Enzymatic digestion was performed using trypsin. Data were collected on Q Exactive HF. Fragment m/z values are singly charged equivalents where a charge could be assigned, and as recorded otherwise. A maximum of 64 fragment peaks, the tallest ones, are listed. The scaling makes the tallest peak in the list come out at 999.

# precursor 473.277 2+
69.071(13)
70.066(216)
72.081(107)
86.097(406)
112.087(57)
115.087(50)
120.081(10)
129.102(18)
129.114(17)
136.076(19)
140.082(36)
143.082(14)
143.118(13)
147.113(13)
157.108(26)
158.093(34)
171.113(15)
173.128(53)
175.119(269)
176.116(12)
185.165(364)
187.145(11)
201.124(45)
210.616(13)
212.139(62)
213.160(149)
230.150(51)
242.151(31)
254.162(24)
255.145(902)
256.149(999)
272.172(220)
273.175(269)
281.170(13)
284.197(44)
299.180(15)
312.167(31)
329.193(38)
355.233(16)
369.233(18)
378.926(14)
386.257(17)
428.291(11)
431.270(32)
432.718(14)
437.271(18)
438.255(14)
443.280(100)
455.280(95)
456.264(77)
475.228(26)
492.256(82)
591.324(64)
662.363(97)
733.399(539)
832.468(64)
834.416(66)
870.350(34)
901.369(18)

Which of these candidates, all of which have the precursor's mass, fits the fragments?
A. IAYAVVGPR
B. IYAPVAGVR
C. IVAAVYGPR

C
Matched ions (b and y): 4 for A, 2 for B and 11 for C.

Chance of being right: 99%
Identified fragments:
m/z 255.15: y2-NH3+
m/z 733.40: y7+
m/z 86.10: imm(L/I)
m/z 185.17: a2+
m/z 175.12: y1+
m/z 272.17: y2+
m/z 70.07: imm(P)
m/z 213.16: b2+
m/z 72.08: imm(V)
m/z 662.36: y6+
m/z 492.26: y4+
m/z 591.32: y5+
m/z 832.47: y8+
m/z 112.09: imm(R-NH3)
m/z 115.09: AA-CO internal
m/z 284.20: b3+
m/z 329.19: y3+
m/z 158.09: y1-NH3+
m/z 242.15: VAA internal
m/z 312.17: y3-NH3+
m/z 157.11: y1-H2O+
m/z 475.23: y4-NH3+
m/z 254.16: y2-H2O+
m/z 136.08: imm(Y)
m/z 129.11: imm(R)
m/z 355.23: b4+
m/z 171.11: VA internal
m/z 143.08: AA internal
m/z 143.12: VA-CO internal